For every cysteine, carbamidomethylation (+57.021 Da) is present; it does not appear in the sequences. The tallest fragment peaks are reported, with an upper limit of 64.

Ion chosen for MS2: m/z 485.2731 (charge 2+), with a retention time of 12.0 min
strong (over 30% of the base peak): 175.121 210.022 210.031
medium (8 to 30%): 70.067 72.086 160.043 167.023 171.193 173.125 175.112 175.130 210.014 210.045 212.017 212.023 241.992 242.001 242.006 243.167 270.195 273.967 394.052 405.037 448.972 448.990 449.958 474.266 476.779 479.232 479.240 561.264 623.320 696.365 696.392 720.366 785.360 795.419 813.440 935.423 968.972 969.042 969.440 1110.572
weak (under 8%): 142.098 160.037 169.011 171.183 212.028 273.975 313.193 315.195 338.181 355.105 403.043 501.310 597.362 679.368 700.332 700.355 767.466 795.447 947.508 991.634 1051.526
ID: RLPEEAVR (90%)
Mods: none | Calculated mass: 968.5403 Da | Precursor error: -8.9 ppm | Matched intensity: 12% | Bonds covered: 5 of 7 | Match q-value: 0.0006 | Precursor neutral mass: 968.532 Da
Annotation:
| m/z | ion |
|---|---|
| 70.067 | imm. P |
| 175.121 | y1 |
| 270.195 | b2 |
| 474.266 | y4 |
| 696.365 | b6 |
| 700.355 | y6 |
| 795.447 | b7 |
| 813.440 | y7 |

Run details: Biological source: Streptomyces globisporus. Streptomyces isolates from the rhizosphere of wild medicinal plants are screened for novel bioactive compounds, with shotgun proteomics used to support discovery and characterization. Isolates were grown in ISP-4 broth for three days and their intracellular proteins were profiled. Conditions of this sample: material: mycelium; setting: rhizosphere isolate of wild medicinal plants; medium: ISP-4 broth; time: 3 days growth; extract: intracellular proteins, tryptic digest. The proteins had been digested by trypsin. These spectra were measured on TripleTOF 5600.